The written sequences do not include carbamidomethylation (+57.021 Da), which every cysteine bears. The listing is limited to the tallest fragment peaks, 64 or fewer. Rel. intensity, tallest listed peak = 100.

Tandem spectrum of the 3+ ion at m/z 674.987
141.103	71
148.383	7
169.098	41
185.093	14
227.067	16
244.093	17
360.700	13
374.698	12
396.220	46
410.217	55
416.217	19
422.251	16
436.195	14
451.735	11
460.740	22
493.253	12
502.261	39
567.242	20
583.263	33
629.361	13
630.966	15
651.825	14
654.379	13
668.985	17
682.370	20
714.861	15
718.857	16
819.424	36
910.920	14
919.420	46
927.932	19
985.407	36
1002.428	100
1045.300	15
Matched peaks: 141.103 a2 | 169.098 b2 | 244.093 y2-H2O | 410.217 b7^2 | 422.251 b4 | 436.195 int(PNSH) | 451.735 b8-H2O^2 | 460.740 b8^2 | 502.261 b9-H2O^2 | 567.242 y5 | 583.263 int(PNSHF) | 668.985 precursor-H2O^3 | 682.370 b6 | 819.424 b7 | 919.420 y16-NH3^2 | 927.932 y16^2 | 985.407 y9-NH3 | 1002.428 y9
Putative peptide: APPRPYHTTPNSHFGTEN
Probability correct: 0.90
Modified residues: none; Chemical formula: C89H127N27O28; Matched intensity: 71%; Cleavages seen: 7 of 17; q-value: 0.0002; Source protein: Extended synaptotagmin-1 (Esyt1, Q3U7R1); Residues: 617-634

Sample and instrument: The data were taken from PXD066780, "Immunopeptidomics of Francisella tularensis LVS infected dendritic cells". A protease was not used on the sample before the peptides were measured. Note that the instrument was Q Exactive.